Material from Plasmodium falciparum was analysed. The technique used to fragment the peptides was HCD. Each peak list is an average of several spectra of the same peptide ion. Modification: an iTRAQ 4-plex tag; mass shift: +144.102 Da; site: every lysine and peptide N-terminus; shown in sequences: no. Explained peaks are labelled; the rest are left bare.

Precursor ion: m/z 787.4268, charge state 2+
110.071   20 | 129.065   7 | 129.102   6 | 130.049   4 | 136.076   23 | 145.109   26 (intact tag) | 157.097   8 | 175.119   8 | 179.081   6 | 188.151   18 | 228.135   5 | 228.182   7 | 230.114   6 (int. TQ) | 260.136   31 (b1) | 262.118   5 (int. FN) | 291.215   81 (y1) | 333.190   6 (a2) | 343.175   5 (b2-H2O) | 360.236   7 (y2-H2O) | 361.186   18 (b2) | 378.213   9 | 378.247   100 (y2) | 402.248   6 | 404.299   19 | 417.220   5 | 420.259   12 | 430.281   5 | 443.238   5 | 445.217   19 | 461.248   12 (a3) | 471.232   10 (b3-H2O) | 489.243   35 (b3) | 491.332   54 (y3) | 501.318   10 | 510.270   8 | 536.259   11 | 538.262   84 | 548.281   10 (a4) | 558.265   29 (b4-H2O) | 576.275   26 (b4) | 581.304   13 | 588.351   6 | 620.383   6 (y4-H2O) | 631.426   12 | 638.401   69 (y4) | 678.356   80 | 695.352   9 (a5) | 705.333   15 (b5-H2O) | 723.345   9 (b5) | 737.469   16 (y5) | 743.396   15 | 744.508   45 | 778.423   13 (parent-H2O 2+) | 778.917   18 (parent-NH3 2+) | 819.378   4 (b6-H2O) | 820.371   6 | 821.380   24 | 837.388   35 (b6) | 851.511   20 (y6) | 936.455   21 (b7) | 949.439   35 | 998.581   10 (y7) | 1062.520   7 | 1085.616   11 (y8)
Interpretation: DTQSFNVFLSK (99%)
PTMs: only the fixed ones; Molecular formula: C66[13C]6H112N16[15N]2O21; Residues the ladder does not order: none